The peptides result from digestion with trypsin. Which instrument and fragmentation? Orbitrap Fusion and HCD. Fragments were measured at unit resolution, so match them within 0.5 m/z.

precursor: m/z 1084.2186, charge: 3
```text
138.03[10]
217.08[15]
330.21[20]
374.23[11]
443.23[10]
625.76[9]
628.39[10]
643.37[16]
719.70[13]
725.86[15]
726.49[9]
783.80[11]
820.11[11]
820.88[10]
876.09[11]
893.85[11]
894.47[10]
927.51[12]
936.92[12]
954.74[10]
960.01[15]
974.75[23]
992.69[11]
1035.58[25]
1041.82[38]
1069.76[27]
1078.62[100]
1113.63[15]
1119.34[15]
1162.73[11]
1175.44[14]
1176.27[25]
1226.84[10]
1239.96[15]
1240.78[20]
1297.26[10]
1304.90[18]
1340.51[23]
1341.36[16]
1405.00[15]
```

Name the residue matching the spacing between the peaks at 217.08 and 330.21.
The gap is 113.13, which matches leucine or isoleucine (L/I), residue mass 113.08.

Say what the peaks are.
ion	m/z
y2(2+) +QK	138.03
y3 +V	374.23
y6 +PGD	643.37
y8 +QR	927.51
y9 +W	1113.63
y10(2+) +H	625.76
y12(2+) +SL	725.86
y19(2+)	1119.34
y21(2+) +NK	1239.96
y23(2+) +SL	1340.51
y23(3+)	893.85
y24(2+) +E	1405.00
y24(3+)	936.92
y25(3+) +L	974.75
b2 +SE	217.08
b3 +L	330.21
b4 +L	443.23
b19(2+)	1069.76
b20(2+) +W	1162.73
b21(2+) +Q	1226.84
b22(2+) +R	1304.90
b25(3+) +PGD	960.01
b27(3+) +VQ	1035.58
prec-18(3+)	1078.62

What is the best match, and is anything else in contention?
SELLESLNKDAVKEEDSLHWQRPGDVQK
Confidence: confident, 99%
Alternatives: none

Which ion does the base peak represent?
m/z 1078.62 is assigned as prec-18(3+), that is, the whole peptide after loss of water.

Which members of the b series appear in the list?
b2, b3, b4, b19, b20, b21, b22, b25 and b27.